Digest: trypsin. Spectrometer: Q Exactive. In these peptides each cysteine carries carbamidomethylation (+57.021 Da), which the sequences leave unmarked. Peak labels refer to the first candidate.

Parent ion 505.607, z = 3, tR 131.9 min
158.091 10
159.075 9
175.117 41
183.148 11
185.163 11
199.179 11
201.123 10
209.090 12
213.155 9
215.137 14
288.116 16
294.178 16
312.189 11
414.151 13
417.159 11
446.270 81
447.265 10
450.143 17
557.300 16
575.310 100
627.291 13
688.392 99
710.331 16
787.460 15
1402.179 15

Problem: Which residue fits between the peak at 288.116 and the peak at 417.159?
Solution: The gap amounts to 129.043; the matching residue is glutamate (E) at residue mass 129.043.

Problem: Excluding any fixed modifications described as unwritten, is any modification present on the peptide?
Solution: No modifications to list.

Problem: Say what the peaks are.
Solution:
- y1 +R, 175.117
- y4 +SAI, 446.270
- y5 +E, 575.310
- y6 +L, 688.392
- y7 +V, 787.460
- b2 +TG, 159.075
- b3 +E, 288.116
- b4 +E, 417.159
- b6 +PL, 627.291
- y1-NH3, 158.091
- y5-H2O, 557.300
- b7-H2O, 710.331
- internal-TV, 201.123
- internal-LT, 215.137
- internal-PLT-H2O, 294.178
- internal-PLT, 312.189

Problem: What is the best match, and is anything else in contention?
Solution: TGEEPLTVLESAIR
Conf.: firm
Alternatives: -

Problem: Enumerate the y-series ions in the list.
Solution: y1, y4, y5, y6 and y7.

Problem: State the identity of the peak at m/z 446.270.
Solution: mz=446.270; ion=y4; description=the last 4 residues (SAIR), charge 1+

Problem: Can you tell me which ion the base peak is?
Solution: That peak, m/z 575.310, is y5: the last 5 residues (ESAIR), charge 1+.

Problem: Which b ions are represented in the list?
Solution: b2, b3, b4 and b6.